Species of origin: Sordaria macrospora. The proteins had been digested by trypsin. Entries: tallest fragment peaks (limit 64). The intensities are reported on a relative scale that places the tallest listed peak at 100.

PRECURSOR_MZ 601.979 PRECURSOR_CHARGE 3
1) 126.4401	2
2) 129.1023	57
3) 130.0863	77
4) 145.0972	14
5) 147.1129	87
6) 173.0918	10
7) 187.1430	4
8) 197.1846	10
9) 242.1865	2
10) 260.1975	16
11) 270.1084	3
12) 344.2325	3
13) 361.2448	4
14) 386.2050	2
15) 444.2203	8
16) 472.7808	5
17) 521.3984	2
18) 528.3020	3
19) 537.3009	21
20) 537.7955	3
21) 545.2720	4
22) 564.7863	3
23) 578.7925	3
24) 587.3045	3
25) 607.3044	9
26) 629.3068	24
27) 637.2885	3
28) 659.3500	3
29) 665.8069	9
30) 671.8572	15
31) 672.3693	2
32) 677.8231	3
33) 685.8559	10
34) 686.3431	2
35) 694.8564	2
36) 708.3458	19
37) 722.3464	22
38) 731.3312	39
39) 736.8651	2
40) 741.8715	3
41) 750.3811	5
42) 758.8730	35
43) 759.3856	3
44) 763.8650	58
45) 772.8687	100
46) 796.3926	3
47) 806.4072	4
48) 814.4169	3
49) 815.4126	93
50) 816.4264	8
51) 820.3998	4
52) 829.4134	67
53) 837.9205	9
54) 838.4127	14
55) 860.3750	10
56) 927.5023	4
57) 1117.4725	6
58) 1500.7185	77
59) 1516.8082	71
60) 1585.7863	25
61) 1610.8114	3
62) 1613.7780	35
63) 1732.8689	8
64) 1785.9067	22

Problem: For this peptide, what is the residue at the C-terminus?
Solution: The residue is lysine (K).

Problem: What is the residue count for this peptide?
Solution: Number of residues: 16.

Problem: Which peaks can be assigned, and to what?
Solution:
m/z 147.1129: y1
m/z 260.1975: y2
m/z 361.2448: y3
m/z 344.2325: y6 2+
m/z 472.7808: y8 2+
m/z 537.3009: y9 2+
m/z 1516.8082: y13
m/z 816.4264: y14 2+
m/z 1732.8689: y15
m/z 173.0918: b2
m/z 545.2720: b5
m/z 731.3312: b7
m/z 860.3750: b8
m/z 1117.4725: b10
m/z 637.2885: b11 2+
m/z 665.8069: b12 2+
m/z 722.3464: b13 2+
m/z 772.8687: b14 2+
m/z 829.4134: b15 2+
m/z 129.1023: y1-H2O
m/z 130.0863: y1-NH3
m/z 242.1865: y2-H2O
m/z 528.3020: y9-H2O 2+
m/z 270.1084: b3-H2O
m/z 763.8650: b14-H2O 2+
m/z 820.3998: b15-H2O 2+
m/z 145.0972: a2
m/z 444.2203: internal-DTRA

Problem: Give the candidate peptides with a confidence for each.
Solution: ATDTRADEQERGITIK, probability 99%

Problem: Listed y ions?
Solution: y1, y2, y3, y6, y8, y9, y13, y14 and y15.

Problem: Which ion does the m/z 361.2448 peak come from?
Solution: What appears at m/z 361.2448 is y3, namely the last 3 residues (TIK), charge 1+.

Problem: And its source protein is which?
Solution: Elongation factor 2 (SMACR_00852, A0A8S9A7J5), residues 56 to 71.